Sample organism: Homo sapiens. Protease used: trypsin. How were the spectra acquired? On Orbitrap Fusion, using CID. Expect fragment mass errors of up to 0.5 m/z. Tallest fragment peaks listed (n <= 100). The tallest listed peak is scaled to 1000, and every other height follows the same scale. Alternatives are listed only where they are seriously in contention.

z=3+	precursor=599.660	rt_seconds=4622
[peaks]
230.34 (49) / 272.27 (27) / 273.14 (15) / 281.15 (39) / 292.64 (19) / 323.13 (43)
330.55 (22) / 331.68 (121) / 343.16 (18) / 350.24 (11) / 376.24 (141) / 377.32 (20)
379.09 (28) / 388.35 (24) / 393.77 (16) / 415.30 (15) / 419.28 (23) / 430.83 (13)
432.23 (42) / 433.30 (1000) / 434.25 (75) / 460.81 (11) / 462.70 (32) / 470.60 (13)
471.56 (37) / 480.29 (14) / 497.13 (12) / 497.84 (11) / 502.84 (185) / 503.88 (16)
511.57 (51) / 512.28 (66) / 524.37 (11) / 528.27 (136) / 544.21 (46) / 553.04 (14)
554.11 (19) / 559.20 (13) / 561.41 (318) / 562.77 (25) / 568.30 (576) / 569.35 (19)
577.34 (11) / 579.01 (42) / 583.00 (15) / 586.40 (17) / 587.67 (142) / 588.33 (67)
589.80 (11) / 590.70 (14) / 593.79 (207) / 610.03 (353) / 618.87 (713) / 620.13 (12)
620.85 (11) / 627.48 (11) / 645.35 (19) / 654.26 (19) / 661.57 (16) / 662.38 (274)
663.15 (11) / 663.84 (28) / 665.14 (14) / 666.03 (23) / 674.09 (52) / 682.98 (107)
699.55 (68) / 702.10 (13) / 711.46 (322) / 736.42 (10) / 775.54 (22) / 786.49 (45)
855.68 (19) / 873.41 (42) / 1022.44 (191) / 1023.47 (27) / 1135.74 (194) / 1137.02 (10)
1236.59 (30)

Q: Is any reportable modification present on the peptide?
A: Yes, it carries a TMT 6/10/11-plex tag on the N-terminus, methylthio (MMTS) blocking on C7 and a TMT 6/10/11-plex tag on K12.

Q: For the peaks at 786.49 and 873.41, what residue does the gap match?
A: With a residue mass of 87.03, serine (S) matches the gap of 86.92.

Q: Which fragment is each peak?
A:
y1 376.24
y2 433.30
y3 561.41
y3++ 281.15
y4 662.38
y4++ 331.68
y5 775.54
y5++ 388.35
y6++ 462.70
y10++ 663.84
b4 699.55
b5 786.49
b6 873.41
b7 1022.44
b8 1135.74
b8++ 568.30
b9 1236.59
b9++ 618.87
b10++ 682.98
b11++ 711.46
b7-H2O++ 502.84
b9-H2O++ 610.03
precursor-H2O+++ 593.79
y1 isotope 377.32
y2 isotope 434.25
b7 isotope 1023.47

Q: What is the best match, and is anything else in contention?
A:
1. [TMT6plex]-LQDLSSC[Methylthio]ITQGK[TMT6plex]	very strong

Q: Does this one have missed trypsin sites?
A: None present.

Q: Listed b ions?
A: b4, b5, b6, b7, b8, b9, b10 and b11.

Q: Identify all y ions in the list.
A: y1, y2, y3, y4, y5, y6 and y10.